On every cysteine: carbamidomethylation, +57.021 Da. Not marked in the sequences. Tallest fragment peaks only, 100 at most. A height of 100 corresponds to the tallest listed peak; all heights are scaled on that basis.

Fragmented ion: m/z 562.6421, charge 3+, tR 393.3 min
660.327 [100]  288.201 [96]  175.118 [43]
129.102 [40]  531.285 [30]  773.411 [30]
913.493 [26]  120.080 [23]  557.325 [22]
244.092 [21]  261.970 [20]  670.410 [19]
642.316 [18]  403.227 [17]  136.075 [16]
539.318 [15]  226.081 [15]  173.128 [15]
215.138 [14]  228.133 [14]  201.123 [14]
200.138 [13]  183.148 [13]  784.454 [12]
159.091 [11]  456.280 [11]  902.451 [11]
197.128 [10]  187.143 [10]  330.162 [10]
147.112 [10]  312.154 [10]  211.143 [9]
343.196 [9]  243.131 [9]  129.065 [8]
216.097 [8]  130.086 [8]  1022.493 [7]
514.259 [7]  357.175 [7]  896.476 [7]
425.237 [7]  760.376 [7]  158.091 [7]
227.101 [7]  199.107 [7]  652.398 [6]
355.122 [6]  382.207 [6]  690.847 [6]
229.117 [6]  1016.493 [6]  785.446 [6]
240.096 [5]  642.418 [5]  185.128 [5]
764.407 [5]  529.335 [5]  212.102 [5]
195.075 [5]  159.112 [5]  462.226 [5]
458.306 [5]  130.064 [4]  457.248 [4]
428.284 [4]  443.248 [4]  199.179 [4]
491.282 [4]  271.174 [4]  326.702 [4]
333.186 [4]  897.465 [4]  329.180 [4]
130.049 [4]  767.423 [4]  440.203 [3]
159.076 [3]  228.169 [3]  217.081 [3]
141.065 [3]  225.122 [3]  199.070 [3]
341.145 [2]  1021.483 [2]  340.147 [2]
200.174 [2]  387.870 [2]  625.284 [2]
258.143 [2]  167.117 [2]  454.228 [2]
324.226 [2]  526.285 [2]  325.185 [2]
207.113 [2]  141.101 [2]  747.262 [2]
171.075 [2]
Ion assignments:
y(1)+	175.118
y(2)+	288.201
y(3)+	403.227
y(4)+	531.285
y(5)+	660.327
y(6)+	773.411
y(7)+	902.451
y(8)+	1016.493
b(2)+	228.169
b(3)+	343.196
b(4)+	456.280
b(5)+	557.325
b(6)+	670.410
b(7)+	784.454
b(8)+	913.493
b(8)++	457.248
y(1)-NH3+	158.091
y(2)-NH3+	271.174
y(4)-NH3+	514.259
y(5)-H2O+	642.316
b(2)-NH3+	211.143
b(3)-H2O+	325.185
b(5)-H2O+	539.318
b(6)-H2O+	652.398
b(6)-H2O++	326.702
b(7)-NH3+	767.423
b(12)-H2O++	690.847
a(2)+	200.174
a(4)+	428.284
a(5)+	529.335
a(6)+	642.418
IT-CO internal	187.143
IT-H2O internal	197.128
IN-CO internal	200.138
DI-CO internal	201.123
IT internal	215.138
NE-CO internal	216.097
EI-H2O internal	225.122
NE-H2O internal	226.081
IN internal	228.133
DI internal	229.117
EI internal	243.131
NE internal	244.092
DIT-H2O internal	312.154
TIN internal	329.180
DIT internal	330.162
INE internal	357.175
DITI internal	443.248
Sequences that fit:
  KVDITINEIEQDLR, 99%
Molecular formula: C72H124N20O26
Monoisotopic mass: 1684.8996 Da
Matched intensity: 68%
Bond coverage: 12 of 13
Protein match: Alpha-actinin (TRIADDRAFT_37811, B3S0V2)
Location: 45-58

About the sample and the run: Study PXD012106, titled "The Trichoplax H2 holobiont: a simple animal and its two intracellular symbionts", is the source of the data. The sample under study is from Trichoplax sp. H2. Experimental condition: material: whole animals. Proteins were subjected to digestion with trypsin. The peptide ions were fragmented by HCD; the mass spectrometer was Q Exactive.